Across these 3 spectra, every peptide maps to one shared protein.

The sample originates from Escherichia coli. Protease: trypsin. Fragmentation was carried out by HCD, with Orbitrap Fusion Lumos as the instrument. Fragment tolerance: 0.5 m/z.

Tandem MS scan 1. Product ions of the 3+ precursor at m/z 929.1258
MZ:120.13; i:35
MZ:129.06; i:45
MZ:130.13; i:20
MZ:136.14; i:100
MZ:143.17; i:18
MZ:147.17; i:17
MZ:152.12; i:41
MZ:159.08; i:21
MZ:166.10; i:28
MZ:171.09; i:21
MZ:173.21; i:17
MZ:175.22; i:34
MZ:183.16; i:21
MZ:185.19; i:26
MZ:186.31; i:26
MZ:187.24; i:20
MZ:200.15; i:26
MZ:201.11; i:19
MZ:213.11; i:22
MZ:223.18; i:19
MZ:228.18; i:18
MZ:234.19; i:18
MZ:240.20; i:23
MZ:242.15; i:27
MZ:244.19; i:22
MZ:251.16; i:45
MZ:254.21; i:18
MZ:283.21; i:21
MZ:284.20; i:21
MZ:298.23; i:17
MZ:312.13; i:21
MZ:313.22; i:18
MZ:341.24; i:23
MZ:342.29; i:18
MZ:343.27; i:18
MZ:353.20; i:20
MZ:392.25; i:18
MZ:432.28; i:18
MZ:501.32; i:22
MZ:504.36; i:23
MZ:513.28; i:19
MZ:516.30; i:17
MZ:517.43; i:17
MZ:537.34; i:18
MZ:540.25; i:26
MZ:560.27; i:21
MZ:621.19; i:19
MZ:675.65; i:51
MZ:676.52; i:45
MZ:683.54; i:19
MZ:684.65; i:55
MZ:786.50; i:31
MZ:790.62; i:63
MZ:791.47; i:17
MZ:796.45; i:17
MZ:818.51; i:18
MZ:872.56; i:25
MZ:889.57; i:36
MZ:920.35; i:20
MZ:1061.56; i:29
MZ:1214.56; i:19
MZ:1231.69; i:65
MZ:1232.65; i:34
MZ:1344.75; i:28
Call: IHNGDMQQTVFGILGINEEEQREK
Reliability: near certain, 99%
Ion assignments: y1 = 147.17, y3 = 432.28, y4 = 560.27, y6 = 818.51, y8 = 1061.56, y10 = 1231.69, y11 = 1344.75, b2 = 251.16, b3^2 = 183.16, b5 = 537.34, b7 = 796.45, b9^2 = 513.28, b17^2 = 920.35, y1-H2O = 129.06, y10-NH3 = 1214.56, a2 = 223.18, immonium F = 120.13, y10+i = 1232.65

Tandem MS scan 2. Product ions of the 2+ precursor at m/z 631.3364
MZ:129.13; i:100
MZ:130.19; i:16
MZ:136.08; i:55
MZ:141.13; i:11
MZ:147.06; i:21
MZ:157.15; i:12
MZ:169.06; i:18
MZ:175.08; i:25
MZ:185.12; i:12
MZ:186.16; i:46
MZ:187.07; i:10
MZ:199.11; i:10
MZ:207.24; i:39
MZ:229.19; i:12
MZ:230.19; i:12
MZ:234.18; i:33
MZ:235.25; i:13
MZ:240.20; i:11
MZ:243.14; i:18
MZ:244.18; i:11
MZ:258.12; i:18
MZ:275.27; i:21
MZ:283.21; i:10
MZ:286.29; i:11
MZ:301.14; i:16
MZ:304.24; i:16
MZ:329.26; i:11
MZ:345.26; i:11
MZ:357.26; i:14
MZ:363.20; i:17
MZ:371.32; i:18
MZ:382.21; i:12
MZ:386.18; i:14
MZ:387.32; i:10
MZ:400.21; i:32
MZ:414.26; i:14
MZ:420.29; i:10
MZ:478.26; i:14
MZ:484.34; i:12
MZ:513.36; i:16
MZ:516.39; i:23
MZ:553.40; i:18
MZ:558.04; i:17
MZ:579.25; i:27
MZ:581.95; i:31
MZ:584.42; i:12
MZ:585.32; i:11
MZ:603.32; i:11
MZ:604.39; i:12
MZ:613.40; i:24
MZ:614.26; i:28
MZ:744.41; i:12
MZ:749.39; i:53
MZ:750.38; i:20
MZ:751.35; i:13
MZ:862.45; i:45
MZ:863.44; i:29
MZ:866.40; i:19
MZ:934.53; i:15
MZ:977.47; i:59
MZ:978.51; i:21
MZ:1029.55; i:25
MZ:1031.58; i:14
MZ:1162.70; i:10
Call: VGKDLGLTDESK
Reliability: near certain, 99%
Ion assignments: y1 = 147.06, y2 = 234.18, y3 = 363.20, y4 = 478.26, y5 = 579.25, y7 = 749.39, y8 = 862.45, y9 = 977.47, y11 = 1162.70, y11^2 = 581.95, b2 = 157.15, b4 = 400.21, b5 = 513.36, b4-H2O = 382.21, a2 = 129.13, y7+i = 750.38, y8+i = 863.44, y9+i = 978.51

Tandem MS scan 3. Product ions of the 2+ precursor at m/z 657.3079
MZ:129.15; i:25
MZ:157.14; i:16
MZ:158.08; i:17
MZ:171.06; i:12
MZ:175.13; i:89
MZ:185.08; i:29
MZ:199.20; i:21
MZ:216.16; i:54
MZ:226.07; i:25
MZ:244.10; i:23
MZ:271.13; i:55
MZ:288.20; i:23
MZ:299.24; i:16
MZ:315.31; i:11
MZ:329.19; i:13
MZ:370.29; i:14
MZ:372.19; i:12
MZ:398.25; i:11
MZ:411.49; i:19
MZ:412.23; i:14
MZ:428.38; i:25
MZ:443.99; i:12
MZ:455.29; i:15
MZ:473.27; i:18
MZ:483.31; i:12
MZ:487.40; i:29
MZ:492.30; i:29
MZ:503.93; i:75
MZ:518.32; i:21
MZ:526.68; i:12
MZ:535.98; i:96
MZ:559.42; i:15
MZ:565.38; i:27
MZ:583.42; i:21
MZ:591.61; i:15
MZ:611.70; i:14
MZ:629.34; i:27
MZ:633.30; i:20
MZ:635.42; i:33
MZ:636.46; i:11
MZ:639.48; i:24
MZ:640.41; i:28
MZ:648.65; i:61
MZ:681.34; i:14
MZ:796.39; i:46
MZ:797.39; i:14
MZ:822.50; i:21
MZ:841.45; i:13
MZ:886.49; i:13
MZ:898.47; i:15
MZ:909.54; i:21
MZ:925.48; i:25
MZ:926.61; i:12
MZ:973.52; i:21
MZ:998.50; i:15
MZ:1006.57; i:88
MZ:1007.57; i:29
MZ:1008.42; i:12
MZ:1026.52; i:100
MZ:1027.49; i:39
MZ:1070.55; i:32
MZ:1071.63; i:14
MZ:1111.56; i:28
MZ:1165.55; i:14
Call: MRTEYC[Carbamidomethyl]GQLR
Reliability: near certain, 99%
Ion assignments: y1 = 175.13, y4 = 473.27, y5 = 633.30, y6 = 796.39, y7 = 925.48, y8 = 1026.52, b4 = 518.32, b5 = 681.34, b6 = 841.45, b7 = 898.47, y1-H2O = 157.14, y3-H2O = 398.25, y4-H2O = 455.29, y9-NH3 = 1165.55, b2-NH3 = 271.13, b3-NH3 = 372.19, a8 = 998.50, a9 = 1111.56, b2 or y2 = 288.20, precursor-H2O^2 = 648.65, y6+i = 797.39, y7+i = 926.61, y8+i = 1027.49

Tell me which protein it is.
Aspartate--tRNA ligase (aspS, Q8XCI7).

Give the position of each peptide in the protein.
MRTEYCGQLR (1-10), VGKDLGLTDESK (413-424), IHNGDMQQTVFGILGINEEEQREK (490-513).

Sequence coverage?
A total of 46 of 590 residues (8%).